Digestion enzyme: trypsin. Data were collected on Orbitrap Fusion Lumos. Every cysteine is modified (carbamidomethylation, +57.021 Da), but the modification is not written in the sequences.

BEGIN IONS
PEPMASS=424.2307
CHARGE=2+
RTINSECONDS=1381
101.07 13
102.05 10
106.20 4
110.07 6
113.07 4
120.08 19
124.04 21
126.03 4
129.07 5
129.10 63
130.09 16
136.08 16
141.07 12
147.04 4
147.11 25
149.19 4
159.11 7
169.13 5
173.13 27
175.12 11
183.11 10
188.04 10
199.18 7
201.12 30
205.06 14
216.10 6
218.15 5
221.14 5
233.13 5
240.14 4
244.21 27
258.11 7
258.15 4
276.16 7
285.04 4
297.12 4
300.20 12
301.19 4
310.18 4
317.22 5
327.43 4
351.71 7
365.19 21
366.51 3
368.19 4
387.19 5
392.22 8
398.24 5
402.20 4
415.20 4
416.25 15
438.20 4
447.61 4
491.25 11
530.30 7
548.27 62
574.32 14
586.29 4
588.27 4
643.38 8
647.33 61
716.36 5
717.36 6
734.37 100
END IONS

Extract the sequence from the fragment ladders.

Precursor m/z 424.2307 at 2+ works out to 846.447 Da neutral mass.

The y ions, taken from the C-terminus, build up from water plus a proton (19.018):
y1 147.11: +128.09 = K
y2 276.16: +129.05 = E
y4 491.25: +215.09 = tentatively N + T, or Q + S, order unknown
y5 548.27: +57.02 = G
y6 647.33: +99.06 = V
y7 734.37: +87.04 = S
End of the y ladder to MH+: 113.08 = L/I

The steps fix LSVG[215.09]EK, where a mass stands for residues that they leave open. Any L could be I.

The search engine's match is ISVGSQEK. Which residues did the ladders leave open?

SQ accounts for the 215.09 gap (calc. 215.091).
Calculated mass 846.445 Da; observed 846.447 Da.

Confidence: near certain
Matched peaks: {"101.07": "imm Q", "102.05": "imm E", "129.10": "y1-18", "130.09": "y1-17", "147.11": "y1", "173.13": "a2", "183.11": "b2-18", "201.12": "b2", "216.10": "int. SQ", "258.11": "int. QE", "258.15": "y2-18", "276.16": "y2", "387.19": "y3-17", "491.25": "y4", "548.27": "y5", "647.33": "y6", "716.36": "y7-18", "734.37": "y7"}